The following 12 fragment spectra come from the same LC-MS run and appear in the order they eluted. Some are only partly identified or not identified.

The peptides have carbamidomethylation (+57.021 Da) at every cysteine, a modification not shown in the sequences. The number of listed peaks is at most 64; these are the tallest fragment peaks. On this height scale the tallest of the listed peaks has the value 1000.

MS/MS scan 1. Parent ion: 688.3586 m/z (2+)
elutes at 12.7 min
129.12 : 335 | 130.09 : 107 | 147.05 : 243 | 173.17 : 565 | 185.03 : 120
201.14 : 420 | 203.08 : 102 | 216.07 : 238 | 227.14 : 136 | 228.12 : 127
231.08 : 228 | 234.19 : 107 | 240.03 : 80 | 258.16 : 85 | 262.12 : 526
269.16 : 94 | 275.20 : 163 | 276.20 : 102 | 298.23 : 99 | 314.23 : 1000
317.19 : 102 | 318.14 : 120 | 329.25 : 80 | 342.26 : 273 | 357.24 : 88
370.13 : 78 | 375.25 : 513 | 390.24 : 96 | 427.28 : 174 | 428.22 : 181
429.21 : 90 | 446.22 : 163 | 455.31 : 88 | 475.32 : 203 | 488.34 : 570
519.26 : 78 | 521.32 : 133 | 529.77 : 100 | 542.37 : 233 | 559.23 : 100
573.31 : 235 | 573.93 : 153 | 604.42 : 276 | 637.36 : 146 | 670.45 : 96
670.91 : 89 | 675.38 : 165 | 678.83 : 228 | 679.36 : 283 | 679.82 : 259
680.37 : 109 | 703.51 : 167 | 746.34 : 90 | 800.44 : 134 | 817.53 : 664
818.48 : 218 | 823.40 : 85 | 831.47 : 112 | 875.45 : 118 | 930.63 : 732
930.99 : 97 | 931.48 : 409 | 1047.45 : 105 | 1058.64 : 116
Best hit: DDSQLNVESLKK
How sure: 99%
Calculated mass: 1374.6991 Da
Error: +2.6 ppm
Bond coverage: 9 of 11
Neutral mass: 1374.703 Da
Fragment assignments: y1-H2O 129.12; y1 147.05; a2 203.08; b2 231.08; y2 275.20; b3 318.14; b4-H2O 428.22; b4 446.22; y4 475.32; b5 559.23; y5 604.42; prec-H2O++ 679.36; y6 703.51; y7 817.53; y7 13C 818.48; y8 930.63; y9 1058.64

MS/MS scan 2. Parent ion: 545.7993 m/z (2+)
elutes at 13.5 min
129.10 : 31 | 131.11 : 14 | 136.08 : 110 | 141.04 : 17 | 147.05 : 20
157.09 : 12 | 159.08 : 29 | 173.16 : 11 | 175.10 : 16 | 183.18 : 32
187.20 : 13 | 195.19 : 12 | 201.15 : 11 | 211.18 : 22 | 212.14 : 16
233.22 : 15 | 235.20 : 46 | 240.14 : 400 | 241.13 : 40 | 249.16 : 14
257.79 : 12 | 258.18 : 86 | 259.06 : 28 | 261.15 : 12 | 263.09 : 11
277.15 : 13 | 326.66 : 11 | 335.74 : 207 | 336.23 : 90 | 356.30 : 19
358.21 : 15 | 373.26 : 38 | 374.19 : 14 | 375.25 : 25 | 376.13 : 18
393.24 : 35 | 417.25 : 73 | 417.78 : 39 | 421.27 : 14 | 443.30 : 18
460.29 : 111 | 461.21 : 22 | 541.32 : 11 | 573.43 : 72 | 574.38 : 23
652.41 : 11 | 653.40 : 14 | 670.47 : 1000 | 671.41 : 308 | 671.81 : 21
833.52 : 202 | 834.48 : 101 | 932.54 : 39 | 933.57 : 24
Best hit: GTVYPISPTR
How sure: 99%
Calculated mass: 1089.5819 Da
Error: +2.0 ppm
Bond coverage: 6 of 9
Neutral mass: 1089.584 Da
Fragment assignments: immonium Y 136.08; b2 159.08; b3-H2O 240.14; b3 258.18; y6++ 335.74; y3 373.26; y3 13C 374.19; a4 393.24; y7++ 417.25; y4 460.29; y4 13C 461.21; y5 573.43; y5 13C 574.38; y6 670.47; y6 13C 671.41; y7 833.52; y7 13C 834.48; y8 932.54; y8 13C 933.57

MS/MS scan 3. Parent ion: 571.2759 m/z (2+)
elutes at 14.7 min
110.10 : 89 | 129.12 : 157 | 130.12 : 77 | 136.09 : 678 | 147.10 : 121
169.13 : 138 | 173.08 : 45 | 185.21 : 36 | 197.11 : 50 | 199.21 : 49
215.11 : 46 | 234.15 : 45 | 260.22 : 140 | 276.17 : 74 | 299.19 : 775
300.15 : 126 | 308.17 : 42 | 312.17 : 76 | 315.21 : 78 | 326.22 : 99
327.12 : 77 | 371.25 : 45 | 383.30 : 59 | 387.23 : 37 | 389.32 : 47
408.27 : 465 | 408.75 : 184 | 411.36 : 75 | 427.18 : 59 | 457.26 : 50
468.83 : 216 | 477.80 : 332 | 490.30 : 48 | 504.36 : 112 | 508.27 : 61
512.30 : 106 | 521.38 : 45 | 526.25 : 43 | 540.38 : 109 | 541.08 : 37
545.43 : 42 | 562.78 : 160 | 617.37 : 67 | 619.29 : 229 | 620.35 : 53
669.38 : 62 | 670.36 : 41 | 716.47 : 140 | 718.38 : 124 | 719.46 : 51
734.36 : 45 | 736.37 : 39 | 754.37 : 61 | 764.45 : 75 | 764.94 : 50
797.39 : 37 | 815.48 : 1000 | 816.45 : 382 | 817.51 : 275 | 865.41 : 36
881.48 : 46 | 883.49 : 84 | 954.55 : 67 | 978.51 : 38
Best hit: YYPVDVEEK
How sure: 99%
Calculated mass: 1140.5339 Da
Error: +2.9 ppm
Bond coverage: 7 of 8
Neutral mass: 1140.537 Da
Fragment assignments: y1-H2O 129.12; y1 147.10; y2 276.17; a2 299.19; b2 327.12; y3-H2O 387.23; y7++ 408.27; y4 504.36; y5 619.29; y6 718.38; y7-H2O 797.39; y7 815.48; y7 13C 816.45; y8 978.51

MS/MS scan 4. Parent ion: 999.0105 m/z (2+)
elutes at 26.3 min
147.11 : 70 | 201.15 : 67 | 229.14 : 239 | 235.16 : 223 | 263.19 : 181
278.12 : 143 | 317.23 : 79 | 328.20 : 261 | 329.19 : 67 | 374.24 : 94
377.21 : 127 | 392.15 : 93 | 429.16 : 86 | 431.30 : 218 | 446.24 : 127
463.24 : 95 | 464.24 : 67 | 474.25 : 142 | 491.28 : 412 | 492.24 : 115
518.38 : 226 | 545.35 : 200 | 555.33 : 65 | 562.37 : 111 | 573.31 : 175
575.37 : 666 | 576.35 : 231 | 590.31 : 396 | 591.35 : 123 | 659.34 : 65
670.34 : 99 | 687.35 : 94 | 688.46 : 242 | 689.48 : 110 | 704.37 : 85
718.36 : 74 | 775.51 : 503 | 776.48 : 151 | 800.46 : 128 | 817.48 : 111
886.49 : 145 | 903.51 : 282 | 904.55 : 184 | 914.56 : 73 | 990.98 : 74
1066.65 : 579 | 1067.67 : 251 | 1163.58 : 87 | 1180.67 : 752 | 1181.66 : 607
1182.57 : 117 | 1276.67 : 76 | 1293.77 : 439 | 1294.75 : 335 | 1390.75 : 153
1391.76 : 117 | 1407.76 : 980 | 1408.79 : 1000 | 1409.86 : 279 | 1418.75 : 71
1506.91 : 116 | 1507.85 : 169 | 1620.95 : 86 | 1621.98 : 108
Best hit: VYNNVNLNYQSIGSGGGIK
How sure: 99%
Calculated mass: 1996.0014 Da
Error: +2.5 ppm
Bond coverage: 16 of 18
Neutral mass: 1996.006 Da
Fragment assignments: y1 147.11; a2 235.16; b2 263.19; y3 317.23; y4 374.24; b3 377.21; y5 431.30; a4 463.24; b4-NH3 474.25; b4 491.28; b4 13C 492.24; y6 518.38; a5 562.37; b5-NH3 573.31; y7 575.37; y7 13C 576.35; b5 590.31; b5 13C 591.35; b6-NH3 687.35; y8 688.46; y8 13C 689.48; b6 704.37; y9 775.51; y9 13C 776.48; b7-NH3 800.46; b7 817.48; y10-NH3 886.49; y10 903.51; y10 13C 904.55; b8-NH3 914.56; y11 1066.65; y11 13C 1067.67; y12-NH3 1163.58; y12 1180.67; y12 13C 1181.66; y13-NH3 1276.67; y13 1293.77; y13 13C 1294.75; y14-NH3 1390.75; y14-NH3 13C 1391.76; y14 1407.76; y14 13C 1408.79; y15 1506.91; y16 1620.95

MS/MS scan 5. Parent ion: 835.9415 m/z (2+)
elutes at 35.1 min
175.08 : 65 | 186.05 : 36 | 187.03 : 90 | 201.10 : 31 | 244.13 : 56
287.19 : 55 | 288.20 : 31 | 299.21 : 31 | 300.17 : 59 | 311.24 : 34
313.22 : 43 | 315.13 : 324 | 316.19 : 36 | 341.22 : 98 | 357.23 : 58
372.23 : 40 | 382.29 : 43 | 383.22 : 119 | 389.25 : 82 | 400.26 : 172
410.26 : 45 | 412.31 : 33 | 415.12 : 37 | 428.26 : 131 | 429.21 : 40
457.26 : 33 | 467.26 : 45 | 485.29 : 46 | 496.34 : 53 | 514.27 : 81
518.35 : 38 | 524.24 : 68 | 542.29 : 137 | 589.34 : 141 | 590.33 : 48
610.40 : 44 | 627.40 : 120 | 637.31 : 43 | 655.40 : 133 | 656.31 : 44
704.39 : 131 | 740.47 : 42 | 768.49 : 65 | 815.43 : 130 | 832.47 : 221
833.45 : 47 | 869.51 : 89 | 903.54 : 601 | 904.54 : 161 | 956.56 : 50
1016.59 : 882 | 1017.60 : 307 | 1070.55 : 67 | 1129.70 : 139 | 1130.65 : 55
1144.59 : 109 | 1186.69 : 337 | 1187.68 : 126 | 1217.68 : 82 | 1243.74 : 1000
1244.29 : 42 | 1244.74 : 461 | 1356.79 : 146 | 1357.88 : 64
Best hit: AGGEIGGIIAQDAETIR
How sure: 99%
Calculated mass: 1669.8635 Da
Error: +3.0 ppm
Bond coverage: 14 of 16
Neutral mass: 1669.868 Da
Fragment assignments: y1 175.08; b3 186.05; a4 287.19; y2 288.20; b4 315.13; y3-NH3 372.23; y3 389.25; a5 400.26; b5-H2O 410.26; b5 428.26; b5 13C 429.21; a6 457.26; b6-H2O 467.26; b6 485.29; a7 514.27; y4 518.35; b7-H2O 524.24; b7 542.29; y5 589.34; y5 13C 590.33; a8 627.40; b8-H2O 637.31; b8 655.40; b8 13C 656.31; y6 704.39; a9 740.47; b9 768.49; y7-NH3 815.43; y7 832.47; y7 13C 833.45; y8 903.54; y8 13C 904.54; y9 1016.59; y9 13C 1017.60; y10 1129.70; y10 13C 1130.65; y11 1186.69; y11 13C 1187.68; y12 1243.74; y13 1356.79; y13 13C 1357.88

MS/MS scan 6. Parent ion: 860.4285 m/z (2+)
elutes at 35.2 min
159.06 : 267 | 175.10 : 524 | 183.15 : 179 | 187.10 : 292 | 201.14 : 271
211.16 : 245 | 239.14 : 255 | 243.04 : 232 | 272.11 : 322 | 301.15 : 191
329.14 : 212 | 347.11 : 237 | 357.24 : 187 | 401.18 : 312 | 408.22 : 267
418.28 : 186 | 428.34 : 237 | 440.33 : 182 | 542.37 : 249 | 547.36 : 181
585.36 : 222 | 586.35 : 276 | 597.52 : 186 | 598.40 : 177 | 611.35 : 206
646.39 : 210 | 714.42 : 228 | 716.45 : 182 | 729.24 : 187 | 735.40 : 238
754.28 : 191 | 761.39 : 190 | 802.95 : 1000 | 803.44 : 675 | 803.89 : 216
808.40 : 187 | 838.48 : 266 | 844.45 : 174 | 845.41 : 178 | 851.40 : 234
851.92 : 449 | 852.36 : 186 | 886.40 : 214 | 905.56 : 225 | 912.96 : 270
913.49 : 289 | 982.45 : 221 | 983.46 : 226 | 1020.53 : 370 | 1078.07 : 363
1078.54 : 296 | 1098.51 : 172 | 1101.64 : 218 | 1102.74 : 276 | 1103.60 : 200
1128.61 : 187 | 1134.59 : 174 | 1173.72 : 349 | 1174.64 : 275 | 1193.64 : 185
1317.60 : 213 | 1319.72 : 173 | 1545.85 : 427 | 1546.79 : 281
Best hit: DREWITSGPFQIDR
How sure: 90%
Calculated mass: 1718.8376 Da
Error: +2.8 ppm
Bond coverage: 6 of 13
Neutral mass: 1718.842 Da
Fragment assignments: immonium W 159.06; y1 175.10; b2 272.11; b3 401.18; y13++ 802.95; prec-H2O++ 851.40; y9 1020.53; b11 1317.60; y11 1319.72; b13 1545.85; b13 13C 1546.79

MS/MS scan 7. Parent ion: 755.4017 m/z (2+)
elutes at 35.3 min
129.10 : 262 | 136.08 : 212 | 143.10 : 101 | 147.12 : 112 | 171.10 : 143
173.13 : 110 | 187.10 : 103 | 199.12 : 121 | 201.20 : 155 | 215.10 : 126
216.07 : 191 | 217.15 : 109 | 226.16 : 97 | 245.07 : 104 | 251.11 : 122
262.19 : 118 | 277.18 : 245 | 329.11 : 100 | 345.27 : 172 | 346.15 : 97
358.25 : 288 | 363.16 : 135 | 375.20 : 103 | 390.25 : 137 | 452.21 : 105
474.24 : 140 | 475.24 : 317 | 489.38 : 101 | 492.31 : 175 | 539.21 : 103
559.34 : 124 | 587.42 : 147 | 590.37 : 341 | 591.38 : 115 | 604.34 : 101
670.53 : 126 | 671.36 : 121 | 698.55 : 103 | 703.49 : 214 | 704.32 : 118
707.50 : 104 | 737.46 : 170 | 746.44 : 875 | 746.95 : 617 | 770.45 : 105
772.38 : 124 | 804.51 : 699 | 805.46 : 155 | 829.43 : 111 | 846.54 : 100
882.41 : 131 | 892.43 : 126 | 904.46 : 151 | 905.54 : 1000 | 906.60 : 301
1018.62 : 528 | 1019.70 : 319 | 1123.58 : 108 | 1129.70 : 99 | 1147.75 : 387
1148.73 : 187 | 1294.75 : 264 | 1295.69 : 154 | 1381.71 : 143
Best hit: QSFELTTLTNISR
How sure: 99%
Calculated mass: 1508.7835 Da
Error: +3.6 ppm
Bond coverage: 11 of 12
Neutral mass: 1508.789 Da
Fragment assignments: b2-NH3 199.12; b2 216.07; y2 262.19; b3-H2O 345.27; y3-NH3 358.25; b3 363.16; y3 375.20; b4-H2O 474.24; b4-NH3 475.24; y4 489.38; b4 492.31; b5-H2O 587.42; y5 590.37; y5 13C 591.38; y6 703.49; y6 13C 704.32; prec-H2O++ 746.44; y7 804.51; y7 13C 805.46; y8 905.54; y8 13C 906.60; y9 1018.62; y9 13C 1019.70; y10-H2O 1129.70; y10 1147.75; y10 13C 1148.73; y11 1294.75; y11 13C 1295.69; y12 1381.71

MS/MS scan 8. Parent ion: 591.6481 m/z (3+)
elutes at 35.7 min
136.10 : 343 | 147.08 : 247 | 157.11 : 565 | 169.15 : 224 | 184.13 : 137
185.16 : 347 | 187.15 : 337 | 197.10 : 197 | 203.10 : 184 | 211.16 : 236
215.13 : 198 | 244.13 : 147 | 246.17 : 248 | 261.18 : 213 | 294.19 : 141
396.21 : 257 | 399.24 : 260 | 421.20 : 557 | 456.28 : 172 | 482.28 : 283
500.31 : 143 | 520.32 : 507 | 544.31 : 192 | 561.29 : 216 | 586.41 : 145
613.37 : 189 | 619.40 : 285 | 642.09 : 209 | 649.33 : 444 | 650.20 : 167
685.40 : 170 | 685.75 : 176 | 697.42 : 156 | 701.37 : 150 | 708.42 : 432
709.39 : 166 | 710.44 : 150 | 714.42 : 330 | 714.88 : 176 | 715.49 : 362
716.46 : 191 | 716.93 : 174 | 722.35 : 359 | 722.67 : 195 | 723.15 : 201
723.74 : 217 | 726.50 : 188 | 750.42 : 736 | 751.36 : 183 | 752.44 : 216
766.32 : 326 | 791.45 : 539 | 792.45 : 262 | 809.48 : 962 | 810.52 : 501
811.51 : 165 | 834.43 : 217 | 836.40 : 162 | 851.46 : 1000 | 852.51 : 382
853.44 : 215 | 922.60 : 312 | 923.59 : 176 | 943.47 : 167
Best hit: LPVPPGFTITTEVCNK
How sure: 99%
Calculated mass: 1771.9179 Da
Error: +2.6 ppm
Bond coverage: 11 of 15
Neutral mass: 1771.922 Da
Fragment assignments: y1 147.08; b2 211.16; y2-NH3 244.13; y2 261.18; y3 421.20; y4 520.32; b6 561.29; y5 649.33; y5 13C 650.20; b7 708.42; b7 13C 709.39; y6 750.42; y6 13C 751.36; b8 809.48; b8 13C 810.52; y7-NH3 834.43; y7 851.46; y7 13C 852.51; b9 922.60; b9 13C 923.59

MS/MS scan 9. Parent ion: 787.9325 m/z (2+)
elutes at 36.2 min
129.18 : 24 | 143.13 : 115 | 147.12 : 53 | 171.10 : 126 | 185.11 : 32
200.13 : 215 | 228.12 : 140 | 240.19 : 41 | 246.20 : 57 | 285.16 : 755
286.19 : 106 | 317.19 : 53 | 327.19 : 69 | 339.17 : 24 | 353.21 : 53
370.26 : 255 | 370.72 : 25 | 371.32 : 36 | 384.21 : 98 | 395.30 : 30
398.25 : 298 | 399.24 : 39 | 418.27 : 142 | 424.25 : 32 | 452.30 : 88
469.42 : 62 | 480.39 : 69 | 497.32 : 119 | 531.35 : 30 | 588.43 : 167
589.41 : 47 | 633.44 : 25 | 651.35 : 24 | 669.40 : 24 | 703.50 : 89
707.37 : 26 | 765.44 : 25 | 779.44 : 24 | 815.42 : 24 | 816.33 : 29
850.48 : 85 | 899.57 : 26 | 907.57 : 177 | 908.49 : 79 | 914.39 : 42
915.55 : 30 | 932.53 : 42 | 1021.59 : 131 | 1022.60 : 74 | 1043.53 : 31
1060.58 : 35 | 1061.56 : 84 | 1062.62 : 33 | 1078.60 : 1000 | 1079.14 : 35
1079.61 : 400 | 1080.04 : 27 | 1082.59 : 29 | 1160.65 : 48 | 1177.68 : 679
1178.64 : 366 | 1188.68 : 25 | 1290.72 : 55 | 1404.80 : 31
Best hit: GINIVGNGFDGITAVK
How sure: 99%
Calculated mass: 1573.8464 Da
Error: +2.6 ppm
Bond coverage: 14 of 15
Neutral mass: 1573.850 Da
Fragment assignments: y1-H2O 129.18; a2 143.13; y1 147.12; b2 171.10; y2-H2O 228.12; y2 246.20; b3 285.16; y3 317.19; a4 370.26; b4 398.25; b4 13C 399.24; y4 418.27; a5 469.42; b5-NH3 480.39; b5 497.32; y5 531.35; y6 588.43; b7-NH3 651.35; y7 703.50; b8-H2O 707.37; y8 850.48; y9 907.57; y9 13C 908.49; y10 1021.59; y10 13C 1022.60; y11-H2O 1060.58; y11-NH3 1061.56; y11-NH3 13C 1062.62; y11 1078.60; y12-NH3 1160.65; y12 1177.68; y12 13C 1178.64; y13 1290.72; y14 1404.80

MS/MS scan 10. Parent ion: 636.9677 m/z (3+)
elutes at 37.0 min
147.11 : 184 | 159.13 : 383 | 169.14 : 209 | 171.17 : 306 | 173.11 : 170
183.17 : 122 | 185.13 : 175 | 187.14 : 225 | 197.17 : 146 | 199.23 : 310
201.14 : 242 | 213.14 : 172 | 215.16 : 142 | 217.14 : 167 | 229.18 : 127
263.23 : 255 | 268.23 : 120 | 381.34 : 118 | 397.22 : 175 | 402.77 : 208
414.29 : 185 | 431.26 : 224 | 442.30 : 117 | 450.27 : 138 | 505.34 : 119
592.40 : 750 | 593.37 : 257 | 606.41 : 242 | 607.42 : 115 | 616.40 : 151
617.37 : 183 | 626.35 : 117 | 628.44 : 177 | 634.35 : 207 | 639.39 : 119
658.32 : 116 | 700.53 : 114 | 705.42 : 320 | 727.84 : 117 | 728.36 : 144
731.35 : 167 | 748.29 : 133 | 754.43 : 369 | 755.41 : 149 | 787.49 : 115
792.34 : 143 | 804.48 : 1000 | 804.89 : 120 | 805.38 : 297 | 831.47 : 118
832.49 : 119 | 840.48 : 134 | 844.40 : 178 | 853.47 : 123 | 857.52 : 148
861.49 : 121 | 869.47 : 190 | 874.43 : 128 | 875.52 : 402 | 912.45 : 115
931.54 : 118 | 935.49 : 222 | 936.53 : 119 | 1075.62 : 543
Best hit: SVNNSDMILMPDPNSFK
How sure: 99%
Calculated mass: 1907.8757 Da
Error: +2.9 ppm
Bond coverage: 9 of 16
Neutral mass: 1907.881 Da
Fragment assignments: y1 147.11; a2 159.13; b2-H2O 169.14; b2 187.14; y3 381.34; b4-H2O 397.22; y7++ 402.77; b8++ 431.26; y5 592.40; y5 13C 593.37; b6 617.37; b7-NH3 731.35; b7 or y13++ 748.29; y7 804.48; y14++ 804.89; b8 861.49; y8 935.49; y8 13C 936.53

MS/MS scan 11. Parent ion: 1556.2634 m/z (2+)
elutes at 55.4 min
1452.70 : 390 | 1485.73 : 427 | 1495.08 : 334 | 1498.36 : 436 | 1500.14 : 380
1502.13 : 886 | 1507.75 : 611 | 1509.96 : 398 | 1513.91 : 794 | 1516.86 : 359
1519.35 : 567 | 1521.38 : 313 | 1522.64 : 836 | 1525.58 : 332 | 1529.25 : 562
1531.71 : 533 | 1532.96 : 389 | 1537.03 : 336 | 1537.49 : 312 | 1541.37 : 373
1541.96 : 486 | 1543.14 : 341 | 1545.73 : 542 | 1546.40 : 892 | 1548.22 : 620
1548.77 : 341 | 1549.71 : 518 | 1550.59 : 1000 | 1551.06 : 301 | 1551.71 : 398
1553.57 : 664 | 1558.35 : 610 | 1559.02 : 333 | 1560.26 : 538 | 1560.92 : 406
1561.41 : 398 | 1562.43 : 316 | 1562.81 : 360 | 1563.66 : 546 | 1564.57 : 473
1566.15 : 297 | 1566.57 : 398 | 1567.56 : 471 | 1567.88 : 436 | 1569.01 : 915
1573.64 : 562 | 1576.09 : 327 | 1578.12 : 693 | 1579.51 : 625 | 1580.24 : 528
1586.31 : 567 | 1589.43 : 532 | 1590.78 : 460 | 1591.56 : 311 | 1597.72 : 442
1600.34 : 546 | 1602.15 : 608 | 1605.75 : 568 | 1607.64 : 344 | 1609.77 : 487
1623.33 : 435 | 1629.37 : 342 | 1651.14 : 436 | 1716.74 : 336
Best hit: ISNLVSEGDYDLETVLATTEGEGETVELK
How sure: 60%
Neutral mass: 3110.512 Da
Fragment assignments: none

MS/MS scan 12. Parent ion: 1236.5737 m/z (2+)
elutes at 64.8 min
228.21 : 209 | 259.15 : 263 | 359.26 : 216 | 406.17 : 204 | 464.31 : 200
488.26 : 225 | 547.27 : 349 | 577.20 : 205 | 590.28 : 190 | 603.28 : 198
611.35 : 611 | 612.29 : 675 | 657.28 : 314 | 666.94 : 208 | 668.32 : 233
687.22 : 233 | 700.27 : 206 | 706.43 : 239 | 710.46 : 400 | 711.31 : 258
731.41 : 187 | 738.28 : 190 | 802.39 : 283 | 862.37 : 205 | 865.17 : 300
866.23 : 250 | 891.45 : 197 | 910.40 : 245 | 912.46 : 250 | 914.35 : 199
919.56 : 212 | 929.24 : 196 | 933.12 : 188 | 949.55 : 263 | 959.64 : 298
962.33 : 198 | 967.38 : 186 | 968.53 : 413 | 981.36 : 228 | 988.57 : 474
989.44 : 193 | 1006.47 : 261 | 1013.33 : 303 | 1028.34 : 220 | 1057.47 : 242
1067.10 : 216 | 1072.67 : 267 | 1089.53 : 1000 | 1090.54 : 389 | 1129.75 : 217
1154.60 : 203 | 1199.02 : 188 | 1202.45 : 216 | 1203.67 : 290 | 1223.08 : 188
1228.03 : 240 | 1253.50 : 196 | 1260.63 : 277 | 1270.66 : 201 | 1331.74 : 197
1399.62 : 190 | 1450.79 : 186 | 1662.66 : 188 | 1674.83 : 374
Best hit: VSDYGFEDDLEITGEANEVIEK
How sure: 90%
Calculated mass: 2471.1228 Da
Error: +4.1 ppm
Bond coverage: 9 of 21
Neutral mass: 2471.133 Da
Fragment assignments: y2-NH3 259.15; y4 488.26; y6 731.41; y7 802.39; y9 988.57; y9 13C 989.44; b9 1028.34; y10 1089.53; y10 13C 1090.54; y11 1202.45; b11 1270.66; y12 1331.74; y15 1674.83

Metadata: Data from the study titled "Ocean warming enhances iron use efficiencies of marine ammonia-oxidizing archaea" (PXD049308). Taxon: Nitrosopumilus maritimus SCM1. Recorded for this sample: strain: SCM1; material: whole cells; medium: trace metal clean medium with 1 mM ammonia. Digestion protease: trypsin. MS used: Orbitrap Fusion. Fragment tolerance: 0.5 m/z.